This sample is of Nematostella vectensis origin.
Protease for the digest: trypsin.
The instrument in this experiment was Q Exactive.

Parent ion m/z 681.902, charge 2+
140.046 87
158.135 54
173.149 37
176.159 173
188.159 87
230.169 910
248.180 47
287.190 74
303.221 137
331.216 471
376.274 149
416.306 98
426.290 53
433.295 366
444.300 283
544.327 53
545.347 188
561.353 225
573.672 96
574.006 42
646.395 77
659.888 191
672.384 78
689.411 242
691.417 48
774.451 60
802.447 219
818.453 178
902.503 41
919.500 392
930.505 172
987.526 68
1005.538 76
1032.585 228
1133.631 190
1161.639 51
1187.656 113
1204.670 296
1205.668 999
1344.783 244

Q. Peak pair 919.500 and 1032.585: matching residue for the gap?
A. gap=113.085; residue=leucine or isoleucine (L/I); residue mass=113.084

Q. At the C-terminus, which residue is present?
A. Residue: lysine (K).

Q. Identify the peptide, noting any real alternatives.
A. [TMT6plex]-TITEQQGK[TMT6plex], 99%

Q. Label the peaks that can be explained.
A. y1 376.27 | y2 433.30 | y3 561.35 | y4 689.41 | y5 818.45 | y6 919.50 | y7 1032.59 | b1 331.22 | b2 444.30 | b3 545.35 | b5 802.45 | b6 930.51 | b7 987.53 | y3-NH3 544.33 | y4-NH3 672.38 | b2-H2O 426.29 | a1 303.22 | a2 416.31 | a5 774.45 | intact tag 230.17